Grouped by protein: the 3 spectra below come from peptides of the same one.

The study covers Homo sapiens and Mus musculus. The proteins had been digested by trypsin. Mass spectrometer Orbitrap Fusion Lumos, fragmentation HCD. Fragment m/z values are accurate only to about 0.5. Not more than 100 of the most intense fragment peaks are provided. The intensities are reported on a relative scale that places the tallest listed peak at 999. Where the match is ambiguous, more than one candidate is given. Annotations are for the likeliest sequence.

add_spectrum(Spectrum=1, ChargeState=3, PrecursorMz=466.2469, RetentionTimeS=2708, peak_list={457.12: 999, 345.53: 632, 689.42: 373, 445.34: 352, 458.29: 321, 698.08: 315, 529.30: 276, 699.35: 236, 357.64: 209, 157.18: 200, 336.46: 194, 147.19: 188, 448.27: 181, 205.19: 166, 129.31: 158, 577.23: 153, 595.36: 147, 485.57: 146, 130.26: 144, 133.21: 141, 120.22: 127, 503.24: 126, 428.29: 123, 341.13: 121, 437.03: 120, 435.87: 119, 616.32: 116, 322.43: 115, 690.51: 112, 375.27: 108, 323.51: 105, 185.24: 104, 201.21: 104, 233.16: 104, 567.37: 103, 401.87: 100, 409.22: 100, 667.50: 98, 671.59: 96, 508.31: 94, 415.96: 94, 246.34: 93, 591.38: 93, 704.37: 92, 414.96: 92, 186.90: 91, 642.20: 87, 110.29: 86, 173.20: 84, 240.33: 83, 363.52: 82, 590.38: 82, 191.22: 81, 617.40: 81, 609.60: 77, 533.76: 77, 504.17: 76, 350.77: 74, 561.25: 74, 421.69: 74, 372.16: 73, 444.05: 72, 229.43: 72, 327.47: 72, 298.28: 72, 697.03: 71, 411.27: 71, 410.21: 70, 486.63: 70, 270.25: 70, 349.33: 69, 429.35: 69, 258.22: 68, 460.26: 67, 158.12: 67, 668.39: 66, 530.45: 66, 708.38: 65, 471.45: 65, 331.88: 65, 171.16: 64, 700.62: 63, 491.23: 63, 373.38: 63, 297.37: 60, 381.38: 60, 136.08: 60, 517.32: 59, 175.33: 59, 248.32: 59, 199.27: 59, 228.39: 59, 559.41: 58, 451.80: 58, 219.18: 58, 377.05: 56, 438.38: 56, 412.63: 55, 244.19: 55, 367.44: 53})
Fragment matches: 147.19: y1; 529.30: y5; 689.42: y6; 345.53: y6²⁺; 401.87: y7²⁺; 445.34: y8²⁺; 409.22: b4; 205.19: b4²⁺; 508.31: b5; 595.36: b6; 708.38: b7; 530.45: y5 13C; 690.51: y6 13C
Best candidate: VDHGVSLC[+57.0215]ALPTK
Match confidence: very high
Other possibilities: none found

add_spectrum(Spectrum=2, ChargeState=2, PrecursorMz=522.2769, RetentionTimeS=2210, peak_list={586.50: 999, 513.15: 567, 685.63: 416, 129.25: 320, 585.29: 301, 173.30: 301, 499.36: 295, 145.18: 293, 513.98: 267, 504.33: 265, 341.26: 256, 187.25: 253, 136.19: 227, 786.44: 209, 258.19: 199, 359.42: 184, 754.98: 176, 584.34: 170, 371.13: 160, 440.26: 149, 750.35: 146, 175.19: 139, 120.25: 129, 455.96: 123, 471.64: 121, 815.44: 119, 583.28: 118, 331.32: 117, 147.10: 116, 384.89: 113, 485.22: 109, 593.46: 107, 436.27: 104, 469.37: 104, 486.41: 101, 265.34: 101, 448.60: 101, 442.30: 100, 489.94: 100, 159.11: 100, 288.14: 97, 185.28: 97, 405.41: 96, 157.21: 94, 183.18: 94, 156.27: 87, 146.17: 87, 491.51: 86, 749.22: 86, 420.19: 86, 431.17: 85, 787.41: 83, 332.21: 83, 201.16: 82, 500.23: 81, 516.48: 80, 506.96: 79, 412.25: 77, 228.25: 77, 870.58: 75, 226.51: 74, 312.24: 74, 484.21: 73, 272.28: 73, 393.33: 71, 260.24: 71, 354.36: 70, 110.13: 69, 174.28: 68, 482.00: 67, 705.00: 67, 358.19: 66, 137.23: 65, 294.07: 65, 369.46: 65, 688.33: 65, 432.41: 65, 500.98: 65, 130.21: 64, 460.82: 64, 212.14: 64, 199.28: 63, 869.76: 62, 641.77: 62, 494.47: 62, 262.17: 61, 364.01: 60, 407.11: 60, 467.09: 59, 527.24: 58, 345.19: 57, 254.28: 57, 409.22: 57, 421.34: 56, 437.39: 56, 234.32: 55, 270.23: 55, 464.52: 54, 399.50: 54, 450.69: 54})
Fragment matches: 175.19: y1; 371.13: y3; 442.30: y4; 499.36: y5; 586.50: y6; 685.63: y7; 786.44: y8; 187.25: b2; 258.19: b3; 359.42: b4; 157.21: y1-H2O; 354.36: y3-NH3; 341.26: b4-H2O; 440.26: b5-H2O; 527.24: b6-H2O; 584.34: b7-H2O; 159.11: a2; 331.32: a4; 513.15: precursor-H2O²⁺; 500.23: y5 13C; 787.41: y8 13C
Best candidate: DAATVSGAPVR
Match confidence: very high
Other possibilities: none found

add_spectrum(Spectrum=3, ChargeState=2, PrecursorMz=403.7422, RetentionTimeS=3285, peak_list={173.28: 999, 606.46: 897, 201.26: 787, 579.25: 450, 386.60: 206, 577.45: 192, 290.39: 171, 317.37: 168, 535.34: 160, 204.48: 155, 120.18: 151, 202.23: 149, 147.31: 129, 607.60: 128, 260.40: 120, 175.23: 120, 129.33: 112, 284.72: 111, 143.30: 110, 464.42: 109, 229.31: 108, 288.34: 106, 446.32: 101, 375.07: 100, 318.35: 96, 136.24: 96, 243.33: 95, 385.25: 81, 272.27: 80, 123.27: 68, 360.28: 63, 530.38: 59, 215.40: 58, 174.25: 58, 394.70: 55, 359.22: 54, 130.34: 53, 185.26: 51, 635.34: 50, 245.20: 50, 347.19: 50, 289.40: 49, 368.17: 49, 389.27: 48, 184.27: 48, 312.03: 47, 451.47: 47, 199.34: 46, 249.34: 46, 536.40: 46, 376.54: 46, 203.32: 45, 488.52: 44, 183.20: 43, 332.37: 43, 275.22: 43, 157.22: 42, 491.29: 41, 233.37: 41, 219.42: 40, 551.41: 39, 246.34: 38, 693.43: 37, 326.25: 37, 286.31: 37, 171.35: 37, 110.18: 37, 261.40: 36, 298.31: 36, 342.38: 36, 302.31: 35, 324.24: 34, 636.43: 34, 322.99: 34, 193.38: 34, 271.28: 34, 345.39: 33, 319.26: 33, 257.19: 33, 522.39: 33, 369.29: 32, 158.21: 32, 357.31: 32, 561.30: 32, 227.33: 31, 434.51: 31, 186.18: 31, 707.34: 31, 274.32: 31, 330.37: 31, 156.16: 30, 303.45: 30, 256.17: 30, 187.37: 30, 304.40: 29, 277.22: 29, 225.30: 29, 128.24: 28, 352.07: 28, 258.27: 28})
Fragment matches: 147.31: y1; 317.37: y3; 464.42: y4; 535.34: y5; 606.46: y6; 201.26: b2; 272.27: b3; 183.20: b2-H2O; 173.28: a2; 120.18: immonium F; 536.40: y5 13C; 607.60: y6 13C
Best candidate: SLAAFLGK
Match confidence: very high
Other possibilities: none found

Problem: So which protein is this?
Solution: Retinitis pigmentosa 1-like 1 protein (Rp1l1, Q8CGM2, Mus musculus).